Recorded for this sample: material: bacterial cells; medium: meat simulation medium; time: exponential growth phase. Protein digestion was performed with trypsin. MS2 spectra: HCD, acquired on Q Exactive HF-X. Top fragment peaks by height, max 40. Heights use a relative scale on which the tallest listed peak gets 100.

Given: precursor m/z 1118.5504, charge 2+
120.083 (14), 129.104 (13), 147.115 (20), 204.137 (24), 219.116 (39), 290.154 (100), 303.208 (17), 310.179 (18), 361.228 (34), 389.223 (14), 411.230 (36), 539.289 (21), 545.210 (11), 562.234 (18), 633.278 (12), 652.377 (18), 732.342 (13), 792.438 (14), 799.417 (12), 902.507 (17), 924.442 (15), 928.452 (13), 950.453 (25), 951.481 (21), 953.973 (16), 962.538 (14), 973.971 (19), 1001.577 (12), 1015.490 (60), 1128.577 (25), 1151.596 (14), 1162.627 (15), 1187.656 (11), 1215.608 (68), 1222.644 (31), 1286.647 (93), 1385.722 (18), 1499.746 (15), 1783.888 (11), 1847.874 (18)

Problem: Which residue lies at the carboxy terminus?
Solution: Lysine, written K.

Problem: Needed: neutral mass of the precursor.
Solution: By the relation M = (m/z − 1.00728) × 2, M is 2235.086 Da.

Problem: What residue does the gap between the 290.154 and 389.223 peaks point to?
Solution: The gap comes to 99.069. The residue that fits is valine (V), residue mass 99.068.

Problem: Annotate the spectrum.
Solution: 290.154 [b3]; 1286.647 [y11]; 1215.608 [y10]; 1015.490 [y8]; 219.116 [b2]; 411.230 [y3]; 361.228 [a4]; 1222.644 [y11-CH4SO]; 1128.577 [y9]; 950.453 [b10]; 539.289 [y4]; 147.115 [y1]; 973.971 [y18++]; 1847.874 [y17]; 652.377 [y5]; 310.179 [y2]; 1385.722 [y12]; 924.442 [y17++]; 120.083 [imm(F)]; 389.223 [b4]; 129.104 [y1-H2O]; 928.452 [y7]; 799.417 [y6]; 1783.888 [y17-CH4SO]

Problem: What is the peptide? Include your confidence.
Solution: FAAVGSGM(+15.99)NVASLSEM(+15.99)LQTYK [confident]

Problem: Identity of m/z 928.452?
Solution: m/z 928.452, ion y7, the last 7 residues (EMLQTYK), charge 1+.

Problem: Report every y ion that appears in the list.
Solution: y1, y2, y3, y4, y5, y6, y7, y8, y9, y10, y11, y12, y17 and y18.